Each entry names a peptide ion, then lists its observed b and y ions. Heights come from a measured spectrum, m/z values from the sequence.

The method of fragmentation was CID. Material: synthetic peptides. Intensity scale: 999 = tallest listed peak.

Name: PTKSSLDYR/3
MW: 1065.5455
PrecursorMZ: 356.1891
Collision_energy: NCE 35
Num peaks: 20
175.12 40 y1
199.11 50 b2
207.62 10 b4²⁺
227.11 30 y3²⁺
251.14 30 b5²⁺
283.65 50 y4²⁺
307.68 80 b6²⁺
327.20 70 b3
338.18 999 y2
365.19 330 b7²⁺
414.23 50 b4
434.73 170 y7²⁺
446.72 10 b8²⁺
453.21 649 y3
485.25 500 y8²⁺
501.27 20 b5
566.29 70 y4
614.35 50 b6
653.33 40 y5
740.36 160 y6

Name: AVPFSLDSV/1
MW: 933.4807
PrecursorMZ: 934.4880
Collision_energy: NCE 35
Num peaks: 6
502.27 20 b5
520.26 20 y5
615.35 60 b6
730.38 80 b7
764.38 999 y7
817.41 170 b8

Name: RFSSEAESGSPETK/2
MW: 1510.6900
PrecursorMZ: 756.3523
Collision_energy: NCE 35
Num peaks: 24
248.16 230 y2
304.18 20 b2
474.26 400 y4
478.24 10 b4
561.29 60 y5
607.28 160 b5
618.31 90 y6
632.78 20 b12²⁺
678.32 110 b6
683.30 30 b13²⁺
705.34 310 y7
807.36 430 b7
834.38 50 y8
894.40 140 b8
905.42 130 y9
951.42 150 b9
1034.46 20 y10
1038.45 999 b10
1121.50 20 y11
1135.50 10 b11
1208.53 30 y12
1264.54 739 b12
1355.60 40 y13
1365.59 130 b13

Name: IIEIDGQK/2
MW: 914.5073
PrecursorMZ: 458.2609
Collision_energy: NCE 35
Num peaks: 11
227.18 280 b2
332.19 30 y3
356.22 80 b3
401.72 20 y7²⁺
447.22 50 y4
469.30 10 b4
560.30 140 y5
584.33 20 b5
689.35 999 y6
769.41 10 b7
802.43 50 y7

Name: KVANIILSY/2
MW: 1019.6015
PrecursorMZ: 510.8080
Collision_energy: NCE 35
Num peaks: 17
182.08 320 y1
228.17 20 b2
269.11 749 y2
299.21 40 b3
320.21 20 b6²⁺
376.76 50 b7²⁺
382.20 270 y3
413.25 40 b4
420.27 120 b8²⁺
495.28 350 y4
526.33 410 b5
608.37 50 y5
639.42 430 b6
722.41 30 y6
752.50 999 b7
793.45 30 y7
839.53 559 b8

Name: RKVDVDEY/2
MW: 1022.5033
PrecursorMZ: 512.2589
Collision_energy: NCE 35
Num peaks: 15
182.08 160 y1
250.15 10 b4²⁺
285.20 40 b2
299.69 40 b5²⁺
311.12 90 y2
357.20 410 b6²⁺
384.27 110 b3
421.72 999 b7²⁺
426.15 50 y3
499.30 430 b4
525.22 40 y4
598.37 430 b5
640.25 10 y5
713.39 869 b6
842.44 390 b7